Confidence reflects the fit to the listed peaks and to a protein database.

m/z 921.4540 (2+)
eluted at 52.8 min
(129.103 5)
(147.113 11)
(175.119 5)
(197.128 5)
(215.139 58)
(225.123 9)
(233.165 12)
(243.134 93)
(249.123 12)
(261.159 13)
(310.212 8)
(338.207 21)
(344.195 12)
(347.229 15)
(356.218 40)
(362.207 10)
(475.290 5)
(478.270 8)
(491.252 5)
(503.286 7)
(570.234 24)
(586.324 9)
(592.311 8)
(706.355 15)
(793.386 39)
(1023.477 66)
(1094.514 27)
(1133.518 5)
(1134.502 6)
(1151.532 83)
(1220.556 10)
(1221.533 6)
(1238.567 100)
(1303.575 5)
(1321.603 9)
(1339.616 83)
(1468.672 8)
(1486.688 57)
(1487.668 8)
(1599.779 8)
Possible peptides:
1. EIIFTSGATESNNMSIK: 99%
PTMs: none; Explained intensity: 93%; Source protein: cysteine desulfurase (SMACR_07518, A0A8S8ZY65); Residues: 167-183; Organism: Sordaria macrospora; Observed mass: 1840.893 Da
Fragment matches: 147.11 -> y1, 347.23 -> y3, 478.27 -> y4, 592.31 -> y5, 706.36 -> y6, 793.39 -> y7, 1023.48 -> y9, 1094.51 -> y10, 1151.53 -> y11, 1238.57 -> y12, 1339.62 -> y13, 1486.69 -> y14, 1599.78 -> y15, 243.13 -> b2, 356.22 -> b3, 503.29 -> b4, 129.10 -> y1-H2O, 1133.52 -> y11-H2O, 1134.50 -> y11-NH3, 1220.56 -> y12-H2O, 1221.53 -> y12-NH3, 1321.60 -> y13-H2O, 1468.67 -> y14-H2O, 225.12 -> b2-H2O, 338.21 -> b3-H2O, 586.32 -> b5-H2O, 215.14 -> a2, 475.29 -> a4, 233.17 -> internal IF-CO, 249.12 -> internal FT, 261.16 -> internal IF, 344.20 -> internal IFT-H2O, 362.21 -> internal IFT

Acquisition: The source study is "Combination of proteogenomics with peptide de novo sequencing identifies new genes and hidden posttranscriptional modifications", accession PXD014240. The origin of the sample is Sordaria macrospora. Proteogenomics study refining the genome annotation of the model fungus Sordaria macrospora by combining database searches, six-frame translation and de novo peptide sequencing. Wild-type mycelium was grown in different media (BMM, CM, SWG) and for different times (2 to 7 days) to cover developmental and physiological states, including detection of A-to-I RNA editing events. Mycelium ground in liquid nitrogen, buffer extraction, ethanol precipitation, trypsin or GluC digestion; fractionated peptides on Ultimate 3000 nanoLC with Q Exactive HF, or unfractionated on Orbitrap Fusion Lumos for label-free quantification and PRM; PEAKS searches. The sample: strain: R19027 (wild type); genotype: wild type; genome: PRJNA391581; material: mycelium; time: 7 days; medium: BMM liquid medium; method: trypsin digestion, pH 8. The protease used was trypsin.